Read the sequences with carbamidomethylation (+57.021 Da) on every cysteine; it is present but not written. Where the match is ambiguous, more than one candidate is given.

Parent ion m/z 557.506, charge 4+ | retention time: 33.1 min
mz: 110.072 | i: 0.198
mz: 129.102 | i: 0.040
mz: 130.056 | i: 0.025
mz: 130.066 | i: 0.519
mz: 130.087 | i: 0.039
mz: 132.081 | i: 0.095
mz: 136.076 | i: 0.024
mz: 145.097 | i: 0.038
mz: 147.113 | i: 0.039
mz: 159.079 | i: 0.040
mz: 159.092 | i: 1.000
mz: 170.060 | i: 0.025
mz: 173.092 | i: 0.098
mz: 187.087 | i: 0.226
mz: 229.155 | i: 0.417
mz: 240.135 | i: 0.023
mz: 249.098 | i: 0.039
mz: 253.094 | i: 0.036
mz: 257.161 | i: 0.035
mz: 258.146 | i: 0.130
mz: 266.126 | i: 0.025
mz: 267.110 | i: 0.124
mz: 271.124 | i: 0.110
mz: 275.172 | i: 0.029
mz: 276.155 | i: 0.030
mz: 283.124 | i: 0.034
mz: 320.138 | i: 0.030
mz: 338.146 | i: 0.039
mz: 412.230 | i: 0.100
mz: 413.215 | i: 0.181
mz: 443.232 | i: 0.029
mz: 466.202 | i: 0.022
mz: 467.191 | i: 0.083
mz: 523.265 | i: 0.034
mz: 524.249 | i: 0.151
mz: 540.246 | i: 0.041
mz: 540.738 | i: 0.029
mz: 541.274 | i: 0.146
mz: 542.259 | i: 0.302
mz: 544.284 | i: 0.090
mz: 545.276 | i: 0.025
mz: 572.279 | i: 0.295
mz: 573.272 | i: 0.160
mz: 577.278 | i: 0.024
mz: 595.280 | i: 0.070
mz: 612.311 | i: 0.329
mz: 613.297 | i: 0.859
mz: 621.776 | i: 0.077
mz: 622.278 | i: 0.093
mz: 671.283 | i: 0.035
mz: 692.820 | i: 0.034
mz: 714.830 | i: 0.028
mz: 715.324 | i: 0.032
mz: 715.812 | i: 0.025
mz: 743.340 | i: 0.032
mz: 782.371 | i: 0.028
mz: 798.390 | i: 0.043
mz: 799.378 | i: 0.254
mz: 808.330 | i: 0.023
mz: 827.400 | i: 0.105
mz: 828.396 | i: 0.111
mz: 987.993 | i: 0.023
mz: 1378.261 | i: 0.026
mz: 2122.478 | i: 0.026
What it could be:
1. ATNREPSAHDYWWAEHQK as its M+1 isotope (prob. 80%)
2. ATNREPSAHDYWWAEHQ(deam)K (prob. 5%)
The 1 Da shift has two readings: isotope or deamidation.
From protein: DNA-dependent metalloprotease SPRTN (SPRTN, Q9H040)
Protein positions: 186-203
Species: Homo sapiens
Neutral mass: 2225.995 Da (M+1 peak)
Fragment assignments (best match): 110.07 = imm. H; 129.10 = y1-H2O; 130.09 = y1-NH3; 136.08 = imm. Y; 145.10 = a2; 147.11 = y1; 159.09 = imm. W; 173.09 = b2; 249.10 = int EH-H2O; 253.09 = int HD; 257.16 = y2-H2O; 258.15 = y2-NH3; 266.13 = int HQ; 267.11 = int EH; 275.17 = y2; 320.14 = int AEH-H2O; 338.15 = int AEH; 412.23 = y3; 443.23 = b4; 466.20 = int AEHQ; 523.27 = y4-H2O; 524.25 = y4-NH3; 540.25 = b10++; 541.27 = y4; 544.28 = a5; 572.28 = b5; 595.28 = y5-NH3; 612.31 = y5; 621.78 = b11++; 622.28 = b11++ iso1; 671.28 = int PSAHDY; 798.39 = y6; 827.40 = b8; 828.40 = b8 iso1

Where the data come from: The sample material stems from Homo sapiens. Proteins were subjected to digestion with trypsin. Fragmentation | HCD.